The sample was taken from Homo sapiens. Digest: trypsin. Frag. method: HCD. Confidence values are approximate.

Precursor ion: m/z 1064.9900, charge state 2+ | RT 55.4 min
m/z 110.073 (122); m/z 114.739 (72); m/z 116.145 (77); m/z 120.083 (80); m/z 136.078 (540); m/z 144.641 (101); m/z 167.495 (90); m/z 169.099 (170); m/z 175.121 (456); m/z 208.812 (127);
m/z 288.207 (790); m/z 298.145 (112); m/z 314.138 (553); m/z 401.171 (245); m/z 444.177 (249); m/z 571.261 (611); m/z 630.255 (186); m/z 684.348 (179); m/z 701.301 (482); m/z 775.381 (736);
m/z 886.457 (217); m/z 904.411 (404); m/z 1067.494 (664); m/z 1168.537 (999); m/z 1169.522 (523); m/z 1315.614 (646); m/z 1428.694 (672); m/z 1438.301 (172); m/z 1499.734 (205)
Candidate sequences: {"[Carbamyl]-SPTDWALFTYEGNSNDIR": 0.99}
Modified residues: carbamylation on the N-terminus; Molecular formula: C93H133N25O33; Theoretical neutral mass: 2127.9498 Da; Explained intensity: 81%; Bonds covered: 10 of 17; Taxon: Homo sapiens; Order not fixed by the main ion series: S1-D4, G12-D16
Labelled peaks:
m/z 110.073 (122) (unknown); m/z 114.739 (72) (unknown); m/z 116.145 (77) (unknown); m/z 120.083 (80) (imm(F)); m/z 136.078 (540) (imm(Y)); m/z 144.641 (101) (unknown); m/z 167.495 (90) (unknown); m/z 169.099 (170) (unknown); m/z 175.121 (456) (y1); m/z 208.812 (127) (unknown);
m/z 288.207 (790) (y2); m/z 298.145 (112) (unknown); m/z 314.138 (553) (int. PTD); m/z 401.171 (245) (unknown); m/z 444.177 (249) (b4); m/z 571.261 (611) (int. PTDWA); m/z 630.255 (186) (b5); m/z 684.348 (179) (int. PTDWAL); m/z 701.301 (482) (b6); m/z 775.381 (736) (y7);
m/z 886.457 (217) (unknown); m/z 904.411 (404) (y8); m/z 1067.494 (664) (y9); m/z 1168.537 (999) (y10); m/z 1169.522 (523) (unknown); m/z 1315.614 (646) (y11); m/z 1428.694 (672) (y12); m/z 1438.301 (172) (unknown); m/z 1499.734 (205) (y13)